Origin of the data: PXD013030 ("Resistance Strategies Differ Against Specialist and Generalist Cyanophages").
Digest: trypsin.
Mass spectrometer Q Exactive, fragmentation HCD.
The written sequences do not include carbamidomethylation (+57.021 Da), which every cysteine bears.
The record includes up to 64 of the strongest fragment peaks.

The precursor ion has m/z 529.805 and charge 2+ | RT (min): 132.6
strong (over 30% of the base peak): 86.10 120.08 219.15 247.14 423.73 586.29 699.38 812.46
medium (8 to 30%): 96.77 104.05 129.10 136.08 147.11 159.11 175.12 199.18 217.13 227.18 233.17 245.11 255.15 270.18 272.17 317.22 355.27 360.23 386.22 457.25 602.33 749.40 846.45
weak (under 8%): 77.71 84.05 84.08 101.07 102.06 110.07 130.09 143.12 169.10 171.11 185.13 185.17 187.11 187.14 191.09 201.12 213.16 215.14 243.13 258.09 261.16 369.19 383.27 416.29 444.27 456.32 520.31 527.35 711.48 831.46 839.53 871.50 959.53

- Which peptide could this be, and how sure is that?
  VFIIEANPR
Probability: 0.99

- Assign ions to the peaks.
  {"imm. L/I": 86.10, "y6": 699.38, "b2": 247.14, "a2": 219.15, "y7": 812.46, "y5": 586.29, "imm. F": 120.08, "y4": 457.25, "internal II-CO": 199.18, "y1": 175.12, "b3": 360.23, "internal II": 227.18, "y2": 272.17, "internal FI-CO": 233.17, "y2-NH3": 255.15, "y3": 386.22, "y8": 959.53, "internal IE-CO": 215.14, "imm. E-H2O": 84.05, "internal FI": 261.16, "internal IE": 243.13, "imm. E": 102.06, "y3-NH3": 369.19}

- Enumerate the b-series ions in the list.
  b2 and b3.

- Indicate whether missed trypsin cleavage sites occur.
  Missed sites: 0.

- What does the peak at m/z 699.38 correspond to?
  m/z 699.38 = y6; the last 6 residues (IEANPR), charge 1+.